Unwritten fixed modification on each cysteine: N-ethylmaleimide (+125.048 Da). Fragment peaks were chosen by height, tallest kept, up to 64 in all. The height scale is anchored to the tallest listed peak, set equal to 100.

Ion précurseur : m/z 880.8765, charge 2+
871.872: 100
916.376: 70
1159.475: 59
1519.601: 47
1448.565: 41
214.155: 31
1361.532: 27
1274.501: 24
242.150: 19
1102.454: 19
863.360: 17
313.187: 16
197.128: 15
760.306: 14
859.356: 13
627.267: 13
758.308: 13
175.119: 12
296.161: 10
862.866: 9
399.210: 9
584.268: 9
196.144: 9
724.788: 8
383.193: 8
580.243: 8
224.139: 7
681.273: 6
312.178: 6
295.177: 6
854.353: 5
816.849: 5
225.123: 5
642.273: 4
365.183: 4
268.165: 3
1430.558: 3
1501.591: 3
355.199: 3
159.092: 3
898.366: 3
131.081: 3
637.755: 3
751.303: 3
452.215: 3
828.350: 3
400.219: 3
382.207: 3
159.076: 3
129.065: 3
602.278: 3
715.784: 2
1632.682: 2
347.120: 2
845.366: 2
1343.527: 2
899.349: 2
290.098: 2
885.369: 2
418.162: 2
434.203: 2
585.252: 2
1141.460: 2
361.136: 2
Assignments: 175.119 [y1+ +R], 312.178 [y2+ +H], 399.210 [y3+ +S], 627.267 [y4+ +C], 758.308 [y5+ +M], 859.356 [y6+ +T], 916.376 [y7+ +G], 1102.454 [y8+ +W], 1159.475 [y9+ +G], 580.243 [y9++], 1274.501 [y10+ +D], 637.755 [y10++], 1361.532 [y11+ +S], 681.273 [y11++], 1448.565 [y12+ +S], 724.788 [y12++], 1519.601 [y13+ +A], 760.306 [y13++], 1632.682 [y14+ +L], 816.849 [y14++], 242.150 [b2+ +QL], 313.187 [b3+ +A], 400.219 [b4+ +S], 602.278 [b6+ +SD], 898.366 [y7-H2O+], 899.349 [y7-NH3+], 1141.460 [y9-H2O+], 1343.527 [y11-H2O+], 1430.558 [y12-H2O+], 715.784 [y12-H2O++], 1501.591 [y13-H2O+], 751.303 [y13-H2O++], 224.139 [b2-H2O+], 225.123 [b2-NH3+], 295.177 [b3-H2O+], 296.161 [b3-NH3+], 382.207 [b4-H2O+], 383.193 [b4-NH3+], 584.268 [b6-H2O+], 585.252 [b6-NH3+], 642.273 [b7-NH3+], 828.350 [b8-NH3+], 885.369 [b9-NH3+], 214.155 [a2+], 871.872 [parent-H2O++], 131.081 [int AS-CO], 159.076 [int AS], 290.098 [int SSD], 347.120 [int SSDG], 361.136 [int ASSD], 159.092 [imm. W]
Assignment: QLASSDGWGTMCSHR
Confidence in the match: 0.99
Formula: C72H109N23O25S2 | Calculated monoisotopic mass: 1759.7406 Da | Precursor error: -1.2 ppm | Share of listed intensity explained: 90% | Bonds covered: 14 of 14 | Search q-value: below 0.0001 | Cleavage: one end was not made by the enzyme | Residues whose order the peaks leave open: none

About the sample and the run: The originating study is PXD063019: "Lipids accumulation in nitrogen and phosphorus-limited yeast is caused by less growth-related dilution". The study's record names Yarrowia lipolytica and Rhodotorula toruloides. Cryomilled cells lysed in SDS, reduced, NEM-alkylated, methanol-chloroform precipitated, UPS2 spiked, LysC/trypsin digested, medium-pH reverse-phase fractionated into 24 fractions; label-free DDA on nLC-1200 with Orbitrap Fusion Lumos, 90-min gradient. Proteins were subjected to digestion with trypsin. Which fragmentation method? HCD.